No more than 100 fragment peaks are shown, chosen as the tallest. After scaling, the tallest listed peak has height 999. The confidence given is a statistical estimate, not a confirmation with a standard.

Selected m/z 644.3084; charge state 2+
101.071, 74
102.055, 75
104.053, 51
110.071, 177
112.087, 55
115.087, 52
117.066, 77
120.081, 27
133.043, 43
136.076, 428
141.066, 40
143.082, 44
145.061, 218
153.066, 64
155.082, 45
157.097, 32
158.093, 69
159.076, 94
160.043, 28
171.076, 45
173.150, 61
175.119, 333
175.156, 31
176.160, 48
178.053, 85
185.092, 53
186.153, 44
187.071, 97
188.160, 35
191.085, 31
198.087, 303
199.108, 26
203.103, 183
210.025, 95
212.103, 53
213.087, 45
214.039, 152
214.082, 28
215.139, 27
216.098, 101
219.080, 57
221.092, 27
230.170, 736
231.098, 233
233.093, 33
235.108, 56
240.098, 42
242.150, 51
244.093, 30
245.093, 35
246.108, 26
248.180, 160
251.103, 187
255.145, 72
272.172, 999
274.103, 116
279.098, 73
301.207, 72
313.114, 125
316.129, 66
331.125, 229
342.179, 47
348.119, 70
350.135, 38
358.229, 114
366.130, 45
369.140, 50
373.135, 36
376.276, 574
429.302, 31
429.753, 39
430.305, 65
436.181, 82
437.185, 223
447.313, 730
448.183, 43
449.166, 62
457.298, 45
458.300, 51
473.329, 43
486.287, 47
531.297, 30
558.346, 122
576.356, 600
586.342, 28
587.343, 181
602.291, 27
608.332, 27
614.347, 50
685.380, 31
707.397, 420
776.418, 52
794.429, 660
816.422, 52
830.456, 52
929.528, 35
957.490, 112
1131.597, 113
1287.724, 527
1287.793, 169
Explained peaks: 376.276 y1, 447.313 y2, 576.356 y3, 707.397 y4, 794.429 y5, 957.490 y6, 145.061 b2, 216.098 b3, 331.125 b4, 429.302 y2-H2O, 558.346 y3-H2O, 776.418 y5-H2O, 198.087 b3-H2O, 313.114 b4-H2O, 117.066 a2, 274.103 internal SAD, 348.119 internal DYS-H2O, 350.135 internal ADY, 366.130 internal DYS, 102.055 immonium E, 104.053 immonium M, 136.076 immonium Y, 230.170 cleaved tag
Possible identities:
- GSADYSMEAK(+229.16) (99%)
Mods: a TMT 6/10/11-plex tag on K10
Monoisotopic mass: 1286.6016 Da
Share of listed intensity explained: 46%
Source protein: Transducin-like enhancer protein 3 (TLE3, Q04726)
Residues: 216-225
Measured neutral mass: 1286.602 Da

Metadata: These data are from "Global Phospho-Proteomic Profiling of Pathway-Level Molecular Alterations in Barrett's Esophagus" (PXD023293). The origin of the sample is Homo sapiens. Experimental condition: material: esophageal biopsy; multiplexed: Barrett's esophagus, paired adjacent normal and non-Barrett's control biopsies. Digestion enzyme: trypsin. The measurements were made on Q Exactive HF-X. Processing: isotope clusters collapsed and converted to charge 1; other peaks left as measured.